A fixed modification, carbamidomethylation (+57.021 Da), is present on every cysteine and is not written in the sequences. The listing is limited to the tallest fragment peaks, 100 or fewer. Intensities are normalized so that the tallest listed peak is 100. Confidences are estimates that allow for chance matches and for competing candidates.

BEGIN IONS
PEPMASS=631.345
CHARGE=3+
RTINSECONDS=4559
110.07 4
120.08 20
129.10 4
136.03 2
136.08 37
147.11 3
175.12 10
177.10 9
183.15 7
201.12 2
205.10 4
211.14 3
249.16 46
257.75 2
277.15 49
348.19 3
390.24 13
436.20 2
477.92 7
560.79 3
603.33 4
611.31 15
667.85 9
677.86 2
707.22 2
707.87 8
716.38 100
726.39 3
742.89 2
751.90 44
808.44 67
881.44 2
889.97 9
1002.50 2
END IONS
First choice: LYLAPLTTCGNLPFRR
Match confidence: 99%
Modified residues: only the fixed ones
Molecular formula: C86H138N24O22S
Calculated mass: 1891.0138 Da
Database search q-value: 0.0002
Stretches of unproven order: T8-R15
Peak identities: 120.08 (imm(F)), 136.08 (imm(Y)), 175.12 (y1), 183.15 (int PL-CO), 211.14 (int PL), 249.16 (a2), 277.15 (b2), 348.19 (int YLA), 390.24 (b3), 560.79 (y9++), 611.31 (y10++), 667.85 (y11++), 707.87 (y12-NH3++), 716.38 (y12++), 742.89 (y13-H2O++), 751.90 (y13++), 808.44 (y14++), 889.97 (y15++), 1002.50 (y8-NH3)

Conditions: The sample comes from Mus musculus. Recorded for this sample: strain: mHippoE-2; material: hippocampal cell line lysate; extract: RNA pulldown, streptavidin-agarose, biotin elution. Peptides were generated by digestion with trypsin. Data were collected on Q Exactive HF.